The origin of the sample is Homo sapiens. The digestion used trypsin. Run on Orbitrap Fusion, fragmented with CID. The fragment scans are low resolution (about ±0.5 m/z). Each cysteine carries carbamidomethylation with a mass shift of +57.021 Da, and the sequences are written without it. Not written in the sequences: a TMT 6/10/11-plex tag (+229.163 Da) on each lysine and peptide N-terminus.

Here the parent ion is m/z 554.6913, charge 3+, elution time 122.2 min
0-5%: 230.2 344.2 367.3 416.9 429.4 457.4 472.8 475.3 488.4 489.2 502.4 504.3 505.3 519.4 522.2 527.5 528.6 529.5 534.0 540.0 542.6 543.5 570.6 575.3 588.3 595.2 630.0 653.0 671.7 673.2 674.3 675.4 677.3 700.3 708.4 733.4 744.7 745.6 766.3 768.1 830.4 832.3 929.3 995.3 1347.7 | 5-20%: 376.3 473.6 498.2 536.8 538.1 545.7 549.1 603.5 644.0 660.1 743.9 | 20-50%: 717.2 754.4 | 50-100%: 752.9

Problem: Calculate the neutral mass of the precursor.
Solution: Using (m/z − 1.00728) × 3, the mass is 1661.052 Da.

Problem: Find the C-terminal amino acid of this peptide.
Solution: K (lysine).

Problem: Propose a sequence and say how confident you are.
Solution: NLMEIVKK
P(correct): 0.99

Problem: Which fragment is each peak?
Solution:
ion	m/z
b1	344.2
y2²⁺	367.3
y1	376.3
y3²⁺	416.9
b2	457.4
y4²⁺	473.6
y5²⁺	538.1
b3	588.3
y6²⁺	603.5
b7²⁺	644.0
y7²⁺	660.1
b4	717.2
y2	733.4
b5	830.4

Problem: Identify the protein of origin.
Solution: AP-3 complex subunit delta-1 (AP3D1, O14617), residues 372 to 379.

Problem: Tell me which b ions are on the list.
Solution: b1, b2, b3, b4, b5 and b7.

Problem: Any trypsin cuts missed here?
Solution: Missed cleavage count: 1; located after K7.

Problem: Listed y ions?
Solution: y1, y2, y3, y4, y5, y6 and y7.